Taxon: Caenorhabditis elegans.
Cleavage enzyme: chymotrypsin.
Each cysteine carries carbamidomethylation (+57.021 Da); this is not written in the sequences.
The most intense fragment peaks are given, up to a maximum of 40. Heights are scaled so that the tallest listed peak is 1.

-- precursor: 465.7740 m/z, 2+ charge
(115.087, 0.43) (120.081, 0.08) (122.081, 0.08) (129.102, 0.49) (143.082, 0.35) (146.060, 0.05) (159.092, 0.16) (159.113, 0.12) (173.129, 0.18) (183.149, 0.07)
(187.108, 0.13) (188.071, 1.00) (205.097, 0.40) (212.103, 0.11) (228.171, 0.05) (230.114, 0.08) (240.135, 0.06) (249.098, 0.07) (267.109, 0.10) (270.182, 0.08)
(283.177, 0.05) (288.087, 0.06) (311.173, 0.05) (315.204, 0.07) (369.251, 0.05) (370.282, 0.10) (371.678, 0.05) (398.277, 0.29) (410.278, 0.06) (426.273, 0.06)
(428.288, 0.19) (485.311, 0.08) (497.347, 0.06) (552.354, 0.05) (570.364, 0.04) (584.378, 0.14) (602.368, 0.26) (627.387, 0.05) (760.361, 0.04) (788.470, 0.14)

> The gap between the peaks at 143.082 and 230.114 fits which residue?
The difference is 87.032, which corresponds to serine (S), residue mass 87.032.

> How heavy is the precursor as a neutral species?
Neutral mass: 929.533 Da; formula: (m/z − 1.00728) × 2.

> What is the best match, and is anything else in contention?
AASVKIGVW (near certain, 99%)

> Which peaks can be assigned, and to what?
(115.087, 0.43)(a2) (120.081, 0.08)(?) (122.081, 0.08)(?) (129.102, 0.49)(?) (143.082, 0.35)(b2) (146.060, 0.05)(?) (159.092, 0.16)(imm. W) (159.113, 0.12)(?) (173.129, 0.18)(?) (183.149, 0.07)(?)
(187.108, 0.13)(?) (188.071, 1.00)(?) (205.097, 0.40)(y1) (212.103, 0.11)(b3-H2O) (228.171, 0.05)(?) (230.114, 0.08)(b3) (240.135, 0.06)(?) (249.098, 0.07)(?) (267.109, 0.10)(?) (270.182, 0.08)(internal IGV)
(283.177, 0.05)(?) (288.087, 0.06)(?) (311.173, 0.05)(b4-H2O) (315.204, 0.07)(internal SVK) (369.251, 0.05)(?) (370.282, 0.10)(?) (371.678, 0.05)(?) (398.277, 0.29)(internal VKIG) (410.278, 0.06)(?) (426.273, 0.06)(?)
(428.288, 0.19)(internal SVKI) (485.311, 0.08)(?) (497.347, 0.06)(?) (552.354, 0.05)(b6-H2O) (570.364, 0.04)(b6) (584.378, 0.14)(?) (602.368, 0.26)(y5) (627.387, 0.05)(b7) (760.361, 0.04)(?) (788.470, 0.14)(y7)